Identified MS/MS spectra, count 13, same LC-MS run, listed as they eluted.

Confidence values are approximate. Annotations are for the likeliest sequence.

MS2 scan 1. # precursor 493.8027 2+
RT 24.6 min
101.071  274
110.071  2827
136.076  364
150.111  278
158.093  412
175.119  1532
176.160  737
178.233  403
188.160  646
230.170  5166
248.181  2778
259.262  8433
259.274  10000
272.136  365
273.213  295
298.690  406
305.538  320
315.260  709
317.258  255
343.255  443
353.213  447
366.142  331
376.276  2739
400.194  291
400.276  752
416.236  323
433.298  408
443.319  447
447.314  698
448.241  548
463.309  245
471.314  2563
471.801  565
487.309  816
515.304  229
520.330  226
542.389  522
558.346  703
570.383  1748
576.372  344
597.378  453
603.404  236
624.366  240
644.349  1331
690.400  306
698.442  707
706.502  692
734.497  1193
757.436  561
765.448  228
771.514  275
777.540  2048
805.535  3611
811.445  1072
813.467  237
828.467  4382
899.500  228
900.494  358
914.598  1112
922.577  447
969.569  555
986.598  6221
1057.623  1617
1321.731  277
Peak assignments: 986.598 [p+] | 230.170 [intact tag] | 471.314 [b3+] | 570.383 [b4+] | 175.119 [y1+] | 644.349 [y6+] | 400.276 [b2+] | 315.260 [a1+] | 698.442 [b5+] | 542.389 [a4+] | 443.319 [a3+] | 343.255 [b1+] | 158.093 [y1-NH3+] | 272.136 [y2-NH3+] | 400.194 [y3-NH3+] | 101.071 [imm. Q]
Match: [TMT6plex]-LGAVQNR (confidence 90%)
Theoretical neutral mass: 985.5872 Da; Matched intensity: 29%; Residues the ladder does not order: none

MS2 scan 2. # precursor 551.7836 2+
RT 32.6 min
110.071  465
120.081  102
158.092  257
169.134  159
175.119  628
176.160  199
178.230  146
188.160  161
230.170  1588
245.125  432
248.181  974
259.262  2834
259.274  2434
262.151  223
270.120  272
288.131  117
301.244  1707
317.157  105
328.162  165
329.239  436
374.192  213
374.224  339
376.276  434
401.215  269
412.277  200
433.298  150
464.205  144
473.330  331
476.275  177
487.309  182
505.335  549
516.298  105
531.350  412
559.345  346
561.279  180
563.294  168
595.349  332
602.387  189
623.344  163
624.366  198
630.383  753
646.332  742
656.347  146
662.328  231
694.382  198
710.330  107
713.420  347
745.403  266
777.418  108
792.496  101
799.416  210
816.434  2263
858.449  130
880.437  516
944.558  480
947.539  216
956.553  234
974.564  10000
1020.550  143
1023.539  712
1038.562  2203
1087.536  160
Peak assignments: 301.244 [a1+] | 230.170 [intact tag] | 630.383 [b4-CH4SO+] | 175.119 [y1+] | 329.239 [b1+] | 245.125 [y2-NH3+] | 559.345 [b3-CH4SO+] | 595.349 [a3+] | 158.092 [y1-NH3+] | 262.151 [y2+] | 412.277 [b2-CH4SO+] | 694.382 [b4+] | 476.275 [b2+] | 563.294 [y5-CH4SO+] | 623.344 [b3+] | 777.418 [b5-CH4SO+] | 710.330 [y6-CH4SO+] | 120.081 [imm. F]
Match: [TMT6plex]-VM[Oxidation]FAM[Oxidation]SR (confidence 90%)
Theoretical neutral mass: 1101.5514 Da; Matched intensity: 20%; Source protein: Branched-chain amino acid permease BcaP (bcaP, O07576); Taxon: Bacillus subtilis; Residues the ladder does not order: none

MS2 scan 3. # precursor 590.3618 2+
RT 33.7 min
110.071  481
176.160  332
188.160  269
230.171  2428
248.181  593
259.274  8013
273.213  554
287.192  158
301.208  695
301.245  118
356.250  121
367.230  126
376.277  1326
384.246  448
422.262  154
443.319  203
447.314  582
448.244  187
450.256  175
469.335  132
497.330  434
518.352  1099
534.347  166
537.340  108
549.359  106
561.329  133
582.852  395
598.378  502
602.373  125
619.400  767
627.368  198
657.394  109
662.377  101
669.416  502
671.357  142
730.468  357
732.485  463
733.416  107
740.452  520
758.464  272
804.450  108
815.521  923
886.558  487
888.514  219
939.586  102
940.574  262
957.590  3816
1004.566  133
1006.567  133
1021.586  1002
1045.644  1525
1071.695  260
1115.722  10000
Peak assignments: 230.171 [intact tag] | 376.277 [y1+] | 518.352 [y3+] | 815.521 [y6-CH4SO+] | 619.400 [y4+] | 301.208 [b1+] | 447.314 [y2+] | 273.213 [a1+] | 740.452 [b6-CH4SO+] | 669.416 [b5-CH4SO+] | 598.378 [b4-CH4SO+] | 732.485 [y5+] | 384.246 [b2-CH4SO+] | 497.330 [b3-CH4SO+] | 448.244 [b2+] | 561.329 [b3+] | 602.373 [y4-NH3+] | 804.450 [b6+] | 733.416 [b5+] | 662.377 [b4+]
Match: [TMT6plex]-AM[Oxidation]LTAAK[TMT6plex] (confidence 90%)
Theoretical neutral mass: 1178.7099 Da; Matched intensity: 28%; Source protein: Putative amidohydrolase YhaA (yhaA, O07598); Taxon: Bacillus subtilis; Residues the ladder does not order: none

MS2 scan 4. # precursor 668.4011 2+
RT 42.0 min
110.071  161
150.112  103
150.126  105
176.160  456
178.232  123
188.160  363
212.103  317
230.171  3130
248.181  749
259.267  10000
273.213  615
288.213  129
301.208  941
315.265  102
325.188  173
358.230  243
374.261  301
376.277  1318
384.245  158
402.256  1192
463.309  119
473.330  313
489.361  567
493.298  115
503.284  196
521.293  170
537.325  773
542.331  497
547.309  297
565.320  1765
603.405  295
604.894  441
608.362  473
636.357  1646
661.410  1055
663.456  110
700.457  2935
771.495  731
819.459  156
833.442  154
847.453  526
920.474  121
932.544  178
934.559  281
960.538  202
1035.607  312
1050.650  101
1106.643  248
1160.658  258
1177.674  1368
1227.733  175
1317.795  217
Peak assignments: 230.171 [intact tag] | 700.457 [y4+] | 565.320 [b3+] | 636.357 [b4+] | 376.277 [y1+] | 402.256 [b2+] | 301.208 [b1+] | 537.325 [a3+] | 771.495 [y5+] | 273.213 [a1+] | 489.361 [y2+] | 847.453 [b6+] | 608.362 [a4+] | 1035.607 [y7+] | 374.261 [a2+] | 547.309 [b3-H2O+] | 603.405 [y3+] | 934.559 [y6+] | 960.538 [b7+] | 932.544 [a7+] | 325.188 [int. PNI] | 384.245 [b2-H2O+] | 819.459 [a6+]
Match: [TMT6plex]-ATYAPNIK[TMT6plex] (confidence 90%)
Theoretical neutral mass: 1334.7964 Da; Matched intensity: 51%; Source protein: Methionyl-tRNA formyltransferase (fmt, P94463); Taxon: Bacillus subtilis; Residues the ladder does not order: none

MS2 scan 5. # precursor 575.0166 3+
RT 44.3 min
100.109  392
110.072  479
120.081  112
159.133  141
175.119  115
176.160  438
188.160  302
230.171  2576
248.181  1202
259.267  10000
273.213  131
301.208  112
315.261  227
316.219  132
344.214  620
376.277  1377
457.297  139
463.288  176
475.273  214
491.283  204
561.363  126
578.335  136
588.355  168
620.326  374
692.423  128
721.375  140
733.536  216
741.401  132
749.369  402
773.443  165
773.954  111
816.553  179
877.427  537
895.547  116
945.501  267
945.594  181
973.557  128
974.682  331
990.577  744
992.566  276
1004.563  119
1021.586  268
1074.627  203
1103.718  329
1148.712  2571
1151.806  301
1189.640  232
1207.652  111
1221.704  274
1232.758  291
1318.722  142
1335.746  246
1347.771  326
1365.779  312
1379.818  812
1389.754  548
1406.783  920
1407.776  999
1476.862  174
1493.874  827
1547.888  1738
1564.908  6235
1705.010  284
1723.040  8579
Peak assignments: 1723.040 [p+] | 230.171 [intact tag] | 376.277 [y1+] | 344.214 [b1+] | 877.427 [b5+] | 749.369 [b4+] | 620.326 [b3+] | 974.682 [y4+] | 1103.718 [y5+] | 1347.771 [b7+] | 1232.758 [y6+] | 733.536 [y2+] | 491.283 [b2+] | 463.288 [a2+] | 721.375 [a4+] | 316.219 [a1+] | 120.081 [imm. F]
Match: [TMT6plex]-NFEEQIK[TMT6plex]K[TMT6plex] (confidence 90%)
Theoretical neutral mass: 1722.0285 Da; Matched intensity: 33%; Source protein: Uncharacterized protein YwrJ (ywrJ, O05223); Taxon: Bacillus subtilis; Residues the ladder does not order: none

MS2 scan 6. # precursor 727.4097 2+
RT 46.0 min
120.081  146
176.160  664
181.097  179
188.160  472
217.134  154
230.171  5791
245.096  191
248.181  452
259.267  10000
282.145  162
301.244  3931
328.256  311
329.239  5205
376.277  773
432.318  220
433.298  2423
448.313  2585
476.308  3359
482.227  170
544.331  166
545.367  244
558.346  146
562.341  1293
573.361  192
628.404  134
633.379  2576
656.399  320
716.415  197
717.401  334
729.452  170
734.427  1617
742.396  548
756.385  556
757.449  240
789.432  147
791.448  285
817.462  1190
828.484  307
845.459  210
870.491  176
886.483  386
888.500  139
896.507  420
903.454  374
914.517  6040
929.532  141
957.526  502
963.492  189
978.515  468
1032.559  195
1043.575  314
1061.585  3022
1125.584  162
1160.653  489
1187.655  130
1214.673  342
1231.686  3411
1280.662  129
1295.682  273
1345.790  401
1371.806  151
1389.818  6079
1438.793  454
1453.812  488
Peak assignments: 914.517 [y7-CH4SO+] | 230.171 [intact tag] | 329.239 [b1+] | 301.244 [a1+] | 476.308 [b2+] | 1061.585 [y8-CH4SO+] | 448.313 [a2+] | 633.379 [y4+] | 433.298 [y2+] | 734.427 [y5+] | 562.341 [y3+] | 817.462 [y6-CH4SO+] | 376.277 [y1+] | 957.526 [b7-CH4SO+] | 1453.812 [p+] | 978.515 [y7+] | 717.401 [y5-NH3+] | 656.399 [b4-CH4SO+] | 828.484 [b6-CH4SO+] | 545.367 [a3+] | 757.449 [b5-CH4SO+] | 716.415 [y5-H2O+] | 573.361 [b3+] | 544.331 [y3-H2O+] | 1125.584 [y8+] | 120.081 [imm. F]
Match: [TMT6plex]-VFPM[Oxidation]TAEGK[TMT6plex] (confidence 99%)
Theoretical neutral mass: 1452.8052 Da; Matched intensity: 60%; Source protein: Transcription elongation factor GreA (greA, P80240); Taxon: Bacillus subtilis; Residues the ladder does not order: none

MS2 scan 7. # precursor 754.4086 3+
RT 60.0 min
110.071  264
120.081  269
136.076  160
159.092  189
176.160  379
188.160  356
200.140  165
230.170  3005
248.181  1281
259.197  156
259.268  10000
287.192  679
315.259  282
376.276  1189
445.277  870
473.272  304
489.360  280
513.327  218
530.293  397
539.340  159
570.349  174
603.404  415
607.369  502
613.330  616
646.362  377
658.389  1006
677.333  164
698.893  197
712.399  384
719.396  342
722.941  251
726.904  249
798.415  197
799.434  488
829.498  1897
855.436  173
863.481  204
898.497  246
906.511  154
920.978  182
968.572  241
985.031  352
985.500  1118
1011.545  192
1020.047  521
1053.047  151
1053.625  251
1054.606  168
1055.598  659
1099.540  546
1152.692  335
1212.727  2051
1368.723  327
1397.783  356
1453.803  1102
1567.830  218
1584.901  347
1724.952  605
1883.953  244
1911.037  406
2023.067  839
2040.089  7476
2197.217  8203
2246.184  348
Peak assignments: 230.170 [intact tag] | 1212.727 [y8+] | 829.498 [y5+] | 376.276 [y1+] | 985.500 [b8-CH4SO+] | 445.277 [a2+] | 287.192 [b1+] | 613.330 [b4-CH4SO+] | 1724.952 [y14-CH4SO+] | 1099.540 [b9-CH4SO+] | 799.434 [b6-CH4SO+] | 603.404 [y3+] | 1911.037 [y15-CH4SO+] | 530.293 [b3+] | 712.399 [b5-CH4SO+] | 1584.901 [y12+] | 1368.723 [b11-CH4SO+] | 473.272 [b2+] | 489.360 [y2+] | 968.572 [y6-NH3+] | 159.092 [imm. W] | 677.333 [b4+] | 259.197 [a1+]
Match: [TMT6plex]-GWGM[Oxidation]VSADNIRPENLK[TMT6plex] (confidence 99%)
Theoretical neutral mass: 2260.2040 Da; Matched intensity: 30%; Source protein: Putative sporulation hydrolase CotR (cotR, O06996); Taxon: Bacillus subtilis; Residues the ladder does not order: V5-D8, N9-R11, P12-E13

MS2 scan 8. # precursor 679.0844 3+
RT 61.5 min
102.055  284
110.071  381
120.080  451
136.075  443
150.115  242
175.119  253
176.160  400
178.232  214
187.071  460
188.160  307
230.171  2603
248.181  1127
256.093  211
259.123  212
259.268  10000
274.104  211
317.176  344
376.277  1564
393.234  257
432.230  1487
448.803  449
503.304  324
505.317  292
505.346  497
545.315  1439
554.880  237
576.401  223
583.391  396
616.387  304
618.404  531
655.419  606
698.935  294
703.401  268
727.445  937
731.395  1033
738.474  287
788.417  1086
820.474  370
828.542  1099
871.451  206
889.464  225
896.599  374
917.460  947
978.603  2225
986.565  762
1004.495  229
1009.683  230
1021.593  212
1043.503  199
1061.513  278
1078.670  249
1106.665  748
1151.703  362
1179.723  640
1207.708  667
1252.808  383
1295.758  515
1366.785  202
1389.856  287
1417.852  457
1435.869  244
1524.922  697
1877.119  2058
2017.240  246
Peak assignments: 230.171 [intact tag] | 978.603 [b4+] | 376.277 [y1+] | 828.542 [y5+] | 1106.665 [b5+] | 1207.708 [b6+] | 1179.723 [a6+] | 618.404 [y3+] | 1417.852 [b8+] | 136.075 [imm. Y] | 505.317 [y2+] | 1389.856 [a8+] | 102.055 [imm. E] | 393.234 [b1+] | 1078.670 [a5+]
Match: [TMT6plex]-YLK[TMT6plex]DQTPLLEK[TMT6plex] (confidence 99%)
Theoretical neutral mass: 2034.2334 Da; Matched intensity: 27%; Source protein: Probable inactive metalloprotease YmfF (ymfF, O31764); Taxon: Bacillus subtilis; Residues the ladder does not order: L2-D4, P7-L8
Probable second peptide in the scan: [TMT6plex]-SDIWGESGEAGSGSGVIYK[TMT6plex]K[TMT6plex] (4+, m/z 679.37): 432.230 [b2+] | 545.315 [b3+] | 731.395 [b4+] | 788.417 [b5+] | 896.599 [y3+] | 917.460 [b6+] | 1004.495 [b7+] | 1009.683 [y4+] | 1061.513 [b8+] | 1252.808 [y7+] | 1524.922 [y11+]

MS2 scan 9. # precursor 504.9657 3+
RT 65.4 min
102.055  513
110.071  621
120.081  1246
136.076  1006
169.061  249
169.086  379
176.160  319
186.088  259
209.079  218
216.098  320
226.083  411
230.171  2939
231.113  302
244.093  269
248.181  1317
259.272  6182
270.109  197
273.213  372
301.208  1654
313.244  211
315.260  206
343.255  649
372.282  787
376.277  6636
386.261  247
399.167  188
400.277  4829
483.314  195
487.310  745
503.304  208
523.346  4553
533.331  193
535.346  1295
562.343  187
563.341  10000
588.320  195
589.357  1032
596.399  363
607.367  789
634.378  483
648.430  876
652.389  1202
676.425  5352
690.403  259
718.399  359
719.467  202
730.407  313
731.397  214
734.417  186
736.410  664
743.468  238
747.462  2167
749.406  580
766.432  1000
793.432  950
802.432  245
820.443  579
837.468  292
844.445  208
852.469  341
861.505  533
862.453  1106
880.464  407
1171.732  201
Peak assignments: 563.341 [b3+] | 376.277 [y1+] | 676.425 [b4+] | 400.277 [b2+] | 523.346 [y2+] | 230.171 [intact tag] | 747.462 [b5+] | 301.208 [b1+] | 535.346 [a3+] | 120.081 [imm. F] | 652.389 [y3+] | 136.076 [imm. Y] | 766.432 [y4+] | 648.430 [a4+] | 372.282 [a2+] | 749.406 [y4-NH3+] | 820.443 [y5-NH3+] | 861.505 [b6+] | 102.055 [imm. E] | 634.378 [y3-H2O+] | 226.083 [int. NE-H2O] | 273.213 [a1+] | 216.098 [int. NE-CO] | 837.468 [y5+] | 244.093 [int. NE] | 186.088 [int. AN] | 719.467 [a5+]
Match: [TMT6plex]-AVYLANEFK[TMT6plex] (confidence 99%)
Theoretical neutral mass: 1511.8754 Da; Matched intensity: 71%; Source protein: Phosphoenolpyruvate carboxykinase (ATP) (pckA, P54418); Taxon: Bacillus subtilis; Residues the ladder does not order: none

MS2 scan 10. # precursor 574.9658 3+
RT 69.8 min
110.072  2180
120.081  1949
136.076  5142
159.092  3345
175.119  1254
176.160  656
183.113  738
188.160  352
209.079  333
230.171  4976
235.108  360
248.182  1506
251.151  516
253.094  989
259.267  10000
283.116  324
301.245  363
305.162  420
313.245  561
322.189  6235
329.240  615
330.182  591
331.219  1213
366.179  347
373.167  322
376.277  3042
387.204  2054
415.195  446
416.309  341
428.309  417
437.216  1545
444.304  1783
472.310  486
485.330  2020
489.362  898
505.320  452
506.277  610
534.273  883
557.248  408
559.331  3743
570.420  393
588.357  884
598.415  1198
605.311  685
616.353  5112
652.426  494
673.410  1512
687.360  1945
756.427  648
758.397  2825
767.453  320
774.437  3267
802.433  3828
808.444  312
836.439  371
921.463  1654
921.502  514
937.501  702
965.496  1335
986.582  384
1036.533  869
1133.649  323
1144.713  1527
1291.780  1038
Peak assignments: 322.189 [y2+] | 136.076 [imm. Y] | 616.353 [b4+] | 230.171 [intact tag] | 802.433 [b5+] | 559.331 [b3+] | 159.092 [imm. W] | 774.437 [a5+] | 758.397 [y6+] | 110.072 [imm. H] | 120.081 [imm. F] | 687.360 [y5+] | 444.304 [b2+] | 921.463 [y7+] | 437.216 [y3+] | 965.496 [b6+] | 175.119 [y1+] | 331.219 [b1+] | 253.094 [int. HD] | 588.357 [a4+] | 534.273 [int. WYAL] | 1036.533 [b7+] | 937.501 [a6+] | 251.151 [int. LH] | 305.162 [y2-NH3+] | 557.248 [y4-NH3+] | 235.108 [int. YA] | 366.179 [int. LHD] | 416.309 [a2+]
Match: [TMT6plex]-TLDGWYALHDFR (confidence 99%)
Theoretical neutral mass: 1721.8728 Da; Matched intensity: 62%; Source protein: Coproheme decarboxylase (chdC, P39645); Taxon: Bacillus subtilis; Residues the ladder does not order: L8-H9

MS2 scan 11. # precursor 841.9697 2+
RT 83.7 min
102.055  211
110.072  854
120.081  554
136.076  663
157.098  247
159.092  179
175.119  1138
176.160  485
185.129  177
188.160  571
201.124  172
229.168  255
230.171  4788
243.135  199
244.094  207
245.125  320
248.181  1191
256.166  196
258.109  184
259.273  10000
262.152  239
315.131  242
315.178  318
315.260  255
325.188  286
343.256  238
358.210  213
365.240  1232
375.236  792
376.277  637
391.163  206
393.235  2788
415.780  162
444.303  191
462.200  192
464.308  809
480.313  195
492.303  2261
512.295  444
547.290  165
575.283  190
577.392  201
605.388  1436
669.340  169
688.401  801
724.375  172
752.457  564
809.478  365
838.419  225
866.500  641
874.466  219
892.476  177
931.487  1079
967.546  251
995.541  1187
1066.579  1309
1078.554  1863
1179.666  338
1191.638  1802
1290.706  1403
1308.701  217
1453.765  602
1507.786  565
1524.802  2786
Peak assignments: 230.171 [intact tag] | 393.235 [b1+] | 492.303 [b2+] | 1078.554 [y10+] | 1191.638 [y11+] | 605.388 [b3+] | 1290.706 [y12+] | 1066.579 [b8+] | 365.240 [a1+] | 995.541 [b7+] | 175.119 [y1+] | 931.487 [y9+] | 464.308 [a2+] | 688.401 [y6+] | 375.236 [y3+] | 136.076 [imm. Y] | 866.500 [b6+] | 752.457 [b4+] | 120.081 [imm. F] | 809.478 [b5+] | 1179.666 [b9+] | 245.125 [y2-NH3+] | 967.546 [a7+] | 315.131 [int. GGEA] | 262.152 [y2+] | 874.466 [y8+] | 1308.701 [b10+] | 358.210 [y3-NH3+] | 102.055 [imm. E] | 244.094 [int. GGE] | 391.163 [int. FGGE] | 577.392 [a3+] | 243.135 [int. LE] | 258.109 [int. GEA] | 185.129 [int. AL] | 201.124 [int. LS]
Match: [TMT6plex]-YVIFGGEALELSR (confidence 99%)
Theoretical neutral mass: 1681.9242 Da; Matched intensity: 59%; Source protein: Dimodular nonribosomal peptide synthase (dhbF, P45745); Taxon: Bacillus subtilis; Residues the ladder does not order: none

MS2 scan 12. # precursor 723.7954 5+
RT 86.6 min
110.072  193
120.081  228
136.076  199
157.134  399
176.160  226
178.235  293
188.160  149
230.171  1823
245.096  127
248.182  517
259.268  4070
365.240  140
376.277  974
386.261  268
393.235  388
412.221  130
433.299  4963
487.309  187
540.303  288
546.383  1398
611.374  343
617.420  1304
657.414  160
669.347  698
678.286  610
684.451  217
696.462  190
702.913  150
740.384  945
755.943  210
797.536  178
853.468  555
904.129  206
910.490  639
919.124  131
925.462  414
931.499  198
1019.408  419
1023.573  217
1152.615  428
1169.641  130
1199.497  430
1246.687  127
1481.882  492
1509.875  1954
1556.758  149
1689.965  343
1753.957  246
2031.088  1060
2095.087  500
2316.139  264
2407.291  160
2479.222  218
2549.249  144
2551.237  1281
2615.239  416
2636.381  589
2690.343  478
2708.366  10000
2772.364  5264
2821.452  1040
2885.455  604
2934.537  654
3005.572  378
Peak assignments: 2708.366 [b20-CH4SO+] | 2772.364 [b20+] | 433.299 [y2+] | 1509.875 [b9+] | 230.171 [intact tag] | 546.383 [y3+] | 617.420 [y4+] | 2031.088 [b14-CH4SO+] | 2821.452 [b21-CH4SO+] | 376.277 [y1+] | 740.384 [b4+] | 669.347 [b3+] | 2934.537 [b22-CH4SO+] | 910.490 [b6+] | 2885.455 [b21+] | 853.468 [b5+] | 2095.087 [b14+] | 1481.882 [a9+] | 1152.615 [b8+] | 393.235 [b1+] | 3005.572 [b23-CH4SO+] | 1689.965 [b11-CH4SO+] | 540.303 [b2+] | 1753.957 [b11+] | 120.081 [imm. F] | 1023.573 [b7+] | 136.076 [imm. Y] | 931.499 [y15++] | 487.309 [int. EK[TMT6plex]] | 657.414 [int. GLEK[TMT6plex]] | 2407.291 [b17-CH4SO+] | 365.240 [a1+] | 245.096 [int. PM[Oxidation]]
Match: [TMT6plex]-YFEALGLEK[TMT6plex]PM[Oxidation]PEDGYRGEDIIAIGK[TMT6plex] (confidence 99%)
Theoretical neutral mass: 3613.9311 Da; Matched intensity: 74%; Source protein: Arginine--tRNA ligase (argS, P46906); Taxon: Bacillus subtilis; Residues the ladder does not order: P10-M11, P12-D14, G15-D20

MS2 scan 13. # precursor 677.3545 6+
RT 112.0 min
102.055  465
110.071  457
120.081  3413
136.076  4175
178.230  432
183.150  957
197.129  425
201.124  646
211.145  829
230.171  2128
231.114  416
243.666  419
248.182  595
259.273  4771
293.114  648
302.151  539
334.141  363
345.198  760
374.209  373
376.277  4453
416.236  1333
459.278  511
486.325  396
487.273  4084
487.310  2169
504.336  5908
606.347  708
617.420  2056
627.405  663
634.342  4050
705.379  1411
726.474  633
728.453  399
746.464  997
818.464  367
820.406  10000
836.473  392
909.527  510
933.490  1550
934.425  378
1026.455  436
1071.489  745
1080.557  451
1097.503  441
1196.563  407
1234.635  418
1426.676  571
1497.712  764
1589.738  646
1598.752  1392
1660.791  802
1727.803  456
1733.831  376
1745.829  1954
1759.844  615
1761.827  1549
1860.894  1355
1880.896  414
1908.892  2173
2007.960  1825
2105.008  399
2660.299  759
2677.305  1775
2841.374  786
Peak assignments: 820.406 [b6+] | 504.336 [y2+] | 376.277 [y1+] | 136.076 [imm. Y] | 487.273 [b3+] | 634.342 [b4+] | 120.081 [imm. F] | 487.310 [y2-NH3+] | 230.171 [intact tag] | 617.420 [y3+] | 933.490 [b7+] | 705.379 [b5+] | 416.236 [b2+] | 746.464 [y4+] | 183.150 [int. PL-CO] | 211.145 [int. PL] | 2841.374 [b23+] | 345.198 [b1+] | 2660.299 [b22-H2O+] | 606.347 [a4+] | 293.114 [int. YE] | 459.278 [a3+] | 909.527 [y5+] | 102.055 [imm. E] | 110.071 [imm. H] | 1080.557 [b8+] | 197.129 [int. VP] | 1234.635 [b10-H2O+] | 728.453 [y4-H2O+] | 486.325 [y2-H2O+] | 374.209 [int. PLY] | 334.141 [int. FAD]
Match: [TMT6plex]-DAAFADIFTAVQQHAVEAERYDYVPLYEIQK[TMT6plex] (confidence 90%)
Theoretical neutral mass: 4058.0831 Da; Matched intensity: 66%; Source protein: Surfactin synthase subunit 2 (srfAB, Q04747); Taxon: Bacillus subtilis; Residues the ladder does not order: T9-Y23, V24-L26

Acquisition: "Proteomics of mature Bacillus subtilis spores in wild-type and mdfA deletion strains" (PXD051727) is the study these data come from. Sample: Bacillus subtilis PY79. Experimental condition: strain: PY79; material: mature spores; extract: high pH reversed-phase peptide fraction; fraction: 5. Digested with trypsin. Instrument used: Orbitrap Fusion.